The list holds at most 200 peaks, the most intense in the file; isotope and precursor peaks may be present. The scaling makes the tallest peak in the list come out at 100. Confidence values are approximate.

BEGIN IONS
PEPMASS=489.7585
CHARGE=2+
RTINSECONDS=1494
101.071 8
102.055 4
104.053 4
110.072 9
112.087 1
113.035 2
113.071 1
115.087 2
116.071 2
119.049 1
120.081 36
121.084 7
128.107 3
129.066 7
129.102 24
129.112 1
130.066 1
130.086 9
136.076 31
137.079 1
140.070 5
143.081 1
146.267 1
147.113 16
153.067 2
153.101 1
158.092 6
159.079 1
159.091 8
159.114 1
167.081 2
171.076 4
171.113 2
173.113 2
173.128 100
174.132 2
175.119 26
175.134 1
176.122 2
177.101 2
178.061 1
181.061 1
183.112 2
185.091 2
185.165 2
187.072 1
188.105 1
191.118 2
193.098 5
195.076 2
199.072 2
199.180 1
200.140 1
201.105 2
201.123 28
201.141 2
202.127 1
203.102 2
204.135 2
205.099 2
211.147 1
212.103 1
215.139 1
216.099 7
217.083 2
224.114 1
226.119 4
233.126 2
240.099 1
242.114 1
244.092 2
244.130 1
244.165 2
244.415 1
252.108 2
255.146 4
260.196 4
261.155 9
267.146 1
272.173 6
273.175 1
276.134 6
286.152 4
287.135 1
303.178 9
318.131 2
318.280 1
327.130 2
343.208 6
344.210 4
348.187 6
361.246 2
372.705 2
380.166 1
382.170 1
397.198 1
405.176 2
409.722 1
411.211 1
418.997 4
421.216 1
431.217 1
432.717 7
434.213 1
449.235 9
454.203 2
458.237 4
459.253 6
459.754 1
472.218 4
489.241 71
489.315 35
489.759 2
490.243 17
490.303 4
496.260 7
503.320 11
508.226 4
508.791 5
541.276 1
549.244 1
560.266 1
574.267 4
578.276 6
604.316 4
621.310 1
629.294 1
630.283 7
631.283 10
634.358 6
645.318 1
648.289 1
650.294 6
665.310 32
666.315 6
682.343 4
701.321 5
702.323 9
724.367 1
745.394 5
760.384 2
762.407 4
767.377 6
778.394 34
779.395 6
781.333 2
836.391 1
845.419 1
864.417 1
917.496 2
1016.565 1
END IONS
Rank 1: SIISETSNK
Conf.: 0.99
Runners-up: none close
PTMs: none
Molecular formula: C40H71N11O17
Precursor error: -0.5 ppm
Matched intensity: 35%
Bond coverage: 7 of 8
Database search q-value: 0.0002
Protein's organism: Homo sapiens
Fragment ions:
147.113: y1
261.155: y2
348.187: y3
449.235: y4
578.276: y5
665.310: y6
778.394: y7
201.123: b2
129.102: y1-18
130.086: y1-17
244.130: y2-17
560.266: y5-18
648.289: y6-17
760.384: y7-18
183.112: b2-18
173.128: a2
489.759: parent^2+
318.131: internal SET
102.055: imm(E)
174.132: a2 isotope
202.127: b2 isotope
666.315: y6 isotope
779.395: y7 isotope

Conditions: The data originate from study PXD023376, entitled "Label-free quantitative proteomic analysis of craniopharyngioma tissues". The sample was taken from Homo sapiens. Frozen tumor tissue digested with trypsin; label-free nanoLC-MS/MS on Ultimate 3000 RSLC with EASY-Spray C18 50 cm column coupled to Q Exactive Plus, data-dependent top-15 HCD acquisition. The sample: material: tumor tissue; clinical group: adamantinomatous craniopharyngioma. Digestion protease: trypsin. Peptides were fragmented with HCD and the spectra were recorded on Q Exactive Plus.